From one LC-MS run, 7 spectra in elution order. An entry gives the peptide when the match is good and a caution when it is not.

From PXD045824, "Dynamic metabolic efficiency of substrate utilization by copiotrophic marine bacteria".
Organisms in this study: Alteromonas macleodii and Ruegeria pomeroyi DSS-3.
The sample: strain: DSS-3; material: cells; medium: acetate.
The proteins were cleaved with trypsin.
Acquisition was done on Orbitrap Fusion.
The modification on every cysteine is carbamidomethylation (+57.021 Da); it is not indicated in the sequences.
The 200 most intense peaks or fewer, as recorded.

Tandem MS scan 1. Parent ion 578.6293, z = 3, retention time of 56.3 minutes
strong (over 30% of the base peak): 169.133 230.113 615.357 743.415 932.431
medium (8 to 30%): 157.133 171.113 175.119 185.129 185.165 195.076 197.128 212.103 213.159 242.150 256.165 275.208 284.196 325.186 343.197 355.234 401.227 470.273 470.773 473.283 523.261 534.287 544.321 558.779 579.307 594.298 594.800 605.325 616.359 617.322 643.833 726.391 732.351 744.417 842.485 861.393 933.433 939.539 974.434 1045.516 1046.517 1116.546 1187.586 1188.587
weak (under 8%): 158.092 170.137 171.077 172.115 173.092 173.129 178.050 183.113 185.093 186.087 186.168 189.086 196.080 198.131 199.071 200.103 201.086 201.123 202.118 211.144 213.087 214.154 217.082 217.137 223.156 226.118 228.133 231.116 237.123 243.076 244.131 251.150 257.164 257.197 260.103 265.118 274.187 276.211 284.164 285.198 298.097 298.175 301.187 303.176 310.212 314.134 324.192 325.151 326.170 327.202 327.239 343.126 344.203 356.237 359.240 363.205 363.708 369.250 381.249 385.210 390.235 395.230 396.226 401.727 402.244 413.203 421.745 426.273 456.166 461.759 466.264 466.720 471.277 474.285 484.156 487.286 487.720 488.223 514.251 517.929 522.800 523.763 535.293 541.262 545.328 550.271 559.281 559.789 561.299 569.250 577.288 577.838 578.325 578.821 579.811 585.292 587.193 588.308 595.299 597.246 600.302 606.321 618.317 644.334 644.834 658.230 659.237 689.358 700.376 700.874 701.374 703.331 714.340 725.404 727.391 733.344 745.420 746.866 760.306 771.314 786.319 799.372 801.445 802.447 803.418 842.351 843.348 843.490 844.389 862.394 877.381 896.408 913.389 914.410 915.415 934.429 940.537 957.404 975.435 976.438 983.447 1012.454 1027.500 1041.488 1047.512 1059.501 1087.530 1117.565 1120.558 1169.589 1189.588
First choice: unknown
Some peaks fit a peptide that may have been co-isolated: TDPVQAAAQVR/2 at m/z 578.31, with y1 175.119, b2 217.082, y2 274.187, b3 314.134, y3 402.244, b4 413.203, y4 473.283, b5 541.262, y5 544.321, y6 615.357, y7 743.415, y8 842.485, y9 939.539

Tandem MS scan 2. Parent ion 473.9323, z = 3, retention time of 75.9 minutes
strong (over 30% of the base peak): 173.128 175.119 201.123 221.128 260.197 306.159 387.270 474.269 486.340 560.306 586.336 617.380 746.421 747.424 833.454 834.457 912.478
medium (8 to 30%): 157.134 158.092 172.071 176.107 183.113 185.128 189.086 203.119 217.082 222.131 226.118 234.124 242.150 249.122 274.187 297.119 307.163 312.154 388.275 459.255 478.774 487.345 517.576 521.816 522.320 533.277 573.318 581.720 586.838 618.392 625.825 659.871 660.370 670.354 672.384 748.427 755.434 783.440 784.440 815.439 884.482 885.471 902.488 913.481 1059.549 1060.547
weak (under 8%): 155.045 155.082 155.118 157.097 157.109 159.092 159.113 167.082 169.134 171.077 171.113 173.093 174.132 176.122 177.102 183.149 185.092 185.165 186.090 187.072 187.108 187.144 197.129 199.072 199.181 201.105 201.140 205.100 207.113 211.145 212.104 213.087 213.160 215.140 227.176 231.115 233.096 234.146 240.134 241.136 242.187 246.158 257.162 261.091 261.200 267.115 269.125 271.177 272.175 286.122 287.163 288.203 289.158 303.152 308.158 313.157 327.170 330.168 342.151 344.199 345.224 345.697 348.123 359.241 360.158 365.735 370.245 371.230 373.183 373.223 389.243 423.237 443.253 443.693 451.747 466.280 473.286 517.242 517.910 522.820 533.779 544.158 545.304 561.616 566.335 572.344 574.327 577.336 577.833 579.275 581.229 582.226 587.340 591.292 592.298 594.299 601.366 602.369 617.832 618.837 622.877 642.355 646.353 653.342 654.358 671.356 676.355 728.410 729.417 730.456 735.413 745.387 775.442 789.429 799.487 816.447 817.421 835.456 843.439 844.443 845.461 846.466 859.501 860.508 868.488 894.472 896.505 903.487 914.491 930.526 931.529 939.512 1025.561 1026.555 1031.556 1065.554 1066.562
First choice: LAGIYGPGRGPFSK, more likely than not
Explained peaks:
ion	m/z
a2	157.134
b2	185.128
y2	234.146
b3	242.150
y8++	423.237
b9++	443.253
y9++	451.747
y10++	533.277
y10++ iso1	533.779
b7-H2O	654.358
b7	672.384
y8	845.461
y8 iso1	846.466
y9-H2O	884.482
y9-NH3	885.471
y9	902.488
y9 iso1	903.487
y10	1065.554
y10 iso1	1066.562

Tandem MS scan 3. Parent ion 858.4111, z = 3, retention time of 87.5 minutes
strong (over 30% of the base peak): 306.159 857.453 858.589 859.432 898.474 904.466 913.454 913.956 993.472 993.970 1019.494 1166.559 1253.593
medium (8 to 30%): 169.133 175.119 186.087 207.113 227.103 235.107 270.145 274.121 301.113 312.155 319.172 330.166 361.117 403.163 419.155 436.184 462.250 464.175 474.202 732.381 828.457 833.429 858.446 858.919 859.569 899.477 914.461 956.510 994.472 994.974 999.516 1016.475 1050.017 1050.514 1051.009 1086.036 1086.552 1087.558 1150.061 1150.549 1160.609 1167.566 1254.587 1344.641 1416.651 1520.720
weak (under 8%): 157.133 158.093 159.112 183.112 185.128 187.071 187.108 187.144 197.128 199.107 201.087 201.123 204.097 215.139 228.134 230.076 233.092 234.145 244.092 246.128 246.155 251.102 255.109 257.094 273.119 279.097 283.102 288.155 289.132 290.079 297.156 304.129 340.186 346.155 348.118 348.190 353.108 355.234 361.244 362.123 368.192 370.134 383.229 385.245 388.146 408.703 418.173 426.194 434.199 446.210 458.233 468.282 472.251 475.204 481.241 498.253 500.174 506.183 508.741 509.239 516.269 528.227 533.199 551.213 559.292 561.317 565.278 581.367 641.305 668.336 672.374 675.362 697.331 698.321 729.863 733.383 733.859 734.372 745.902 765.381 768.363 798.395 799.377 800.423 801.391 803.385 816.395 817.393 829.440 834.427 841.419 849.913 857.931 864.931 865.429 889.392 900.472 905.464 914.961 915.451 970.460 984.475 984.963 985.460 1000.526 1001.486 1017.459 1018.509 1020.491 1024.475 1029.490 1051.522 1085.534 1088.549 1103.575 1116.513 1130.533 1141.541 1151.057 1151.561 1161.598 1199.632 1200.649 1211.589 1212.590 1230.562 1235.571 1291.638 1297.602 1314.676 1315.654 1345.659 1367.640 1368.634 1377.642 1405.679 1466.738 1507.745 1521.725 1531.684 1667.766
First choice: no peptide assigned

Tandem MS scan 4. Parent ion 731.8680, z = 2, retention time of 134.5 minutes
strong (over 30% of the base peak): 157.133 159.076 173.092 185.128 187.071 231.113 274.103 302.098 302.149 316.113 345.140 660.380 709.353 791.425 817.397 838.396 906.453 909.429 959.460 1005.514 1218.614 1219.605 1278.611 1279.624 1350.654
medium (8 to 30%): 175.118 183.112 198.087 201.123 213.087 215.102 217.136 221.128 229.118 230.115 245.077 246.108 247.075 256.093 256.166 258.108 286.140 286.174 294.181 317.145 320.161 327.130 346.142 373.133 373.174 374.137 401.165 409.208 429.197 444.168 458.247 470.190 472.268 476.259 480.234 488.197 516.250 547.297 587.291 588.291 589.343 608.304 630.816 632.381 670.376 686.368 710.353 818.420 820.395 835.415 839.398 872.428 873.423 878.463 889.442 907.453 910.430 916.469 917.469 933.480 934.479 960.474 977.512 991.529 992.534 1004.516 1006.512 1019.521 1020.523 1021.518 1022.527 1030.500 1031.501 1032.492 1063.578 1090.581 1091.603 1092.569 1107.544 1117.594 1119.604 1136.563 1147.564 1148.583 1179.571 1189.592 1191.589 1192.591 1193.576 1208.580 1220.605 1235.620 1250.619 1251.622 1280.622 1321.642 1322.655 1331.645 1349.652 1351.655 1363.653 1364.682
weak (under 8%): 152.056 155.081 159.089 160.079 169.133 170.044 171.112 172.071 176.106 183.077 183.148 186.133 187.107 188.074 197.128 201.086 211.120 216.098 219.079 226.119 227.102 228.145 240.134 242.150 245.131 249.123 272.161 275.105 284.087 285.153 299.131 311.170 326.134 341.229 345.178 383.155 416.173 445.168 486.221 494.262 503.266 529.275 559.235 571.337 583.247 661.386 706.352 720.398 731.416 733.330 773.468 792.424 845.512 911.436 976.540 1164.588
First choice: no confident match

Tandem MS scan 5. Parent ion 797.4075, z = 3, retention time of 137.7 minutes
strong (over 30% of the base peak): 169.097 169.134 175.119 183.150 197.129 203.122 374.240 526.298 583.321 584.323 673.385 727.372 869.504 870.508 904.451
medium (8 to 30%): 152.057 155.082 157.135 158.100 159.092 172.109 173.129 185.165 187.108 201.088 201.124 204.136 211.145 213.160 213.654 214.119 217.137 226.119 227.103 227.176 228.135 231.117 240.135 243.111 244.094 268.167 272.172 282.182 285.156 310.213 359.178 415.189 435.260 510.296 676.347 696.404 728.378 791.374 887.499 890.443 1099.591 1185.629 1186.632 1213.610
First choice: not identified

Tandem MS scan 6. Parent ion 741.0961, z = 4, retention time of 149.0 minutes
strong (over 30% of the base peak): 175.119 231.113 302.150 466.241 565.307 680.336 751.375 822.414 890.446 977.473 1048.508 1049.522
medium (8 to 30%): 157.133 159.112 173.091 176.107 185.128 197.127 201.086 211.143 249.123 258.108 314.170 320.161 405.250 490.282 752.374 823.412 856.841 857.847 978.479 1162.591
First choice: unidentified

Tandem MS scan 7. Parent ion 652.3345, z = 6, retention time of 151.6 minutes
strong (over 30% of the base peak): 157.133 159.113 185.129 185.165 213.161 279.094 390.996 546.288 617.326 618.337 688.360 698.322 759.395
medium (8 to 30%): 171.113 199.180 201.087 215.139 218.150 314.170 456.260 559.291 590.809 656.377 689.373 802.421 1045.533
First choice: unidentified